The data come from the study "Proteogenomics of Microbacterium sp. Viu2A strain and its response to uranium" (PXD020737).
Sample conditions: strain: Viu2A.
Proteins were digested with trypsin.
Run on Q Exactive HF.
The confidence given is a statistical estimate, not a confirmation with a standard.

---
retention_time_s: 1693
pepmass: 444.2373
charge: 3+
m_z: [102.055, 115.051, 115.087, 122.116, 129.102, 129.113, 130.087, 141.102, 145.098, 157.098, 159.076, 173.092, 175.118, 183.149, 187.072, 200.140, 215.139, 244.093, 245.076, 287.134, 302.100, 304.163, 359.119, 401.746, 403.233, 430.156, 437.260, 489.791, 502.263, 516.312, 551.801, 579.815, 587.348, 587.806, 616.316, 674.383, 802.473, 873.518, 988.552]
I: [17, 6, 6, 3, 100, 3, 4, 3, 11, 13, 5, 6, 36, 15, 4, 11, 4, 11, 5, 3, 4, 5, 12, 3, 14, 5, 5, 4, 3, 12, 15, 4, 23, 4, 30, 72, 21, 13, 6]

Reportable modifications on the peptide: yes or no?
None.

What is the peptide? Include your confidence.
1. VGGEDAKSALVER [99%]

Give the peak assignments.
immonium E 102.055, internal GG 115.051, a(2) 129.102, immonium R 129.113, b(2) 157.098, internal SA 159.076, y(1) 175.118, internal GE 187.072, internal AK 200.140, internal GGE 244.093, internal ED 245.076, y(2)-NH3 287.134, internal GED 302.100, y(2) 304.163, internal GGED 359.119, y(7)^2 401.746, y(3) 403.233, y(8)^2 437.260, y(4) 516.312, y(5) 587.348, y(11)^2 587.806, y(12)^2 616.316, y(6) 674.383, y(7) 802.473, y(8) 873.518, y(9) 988.552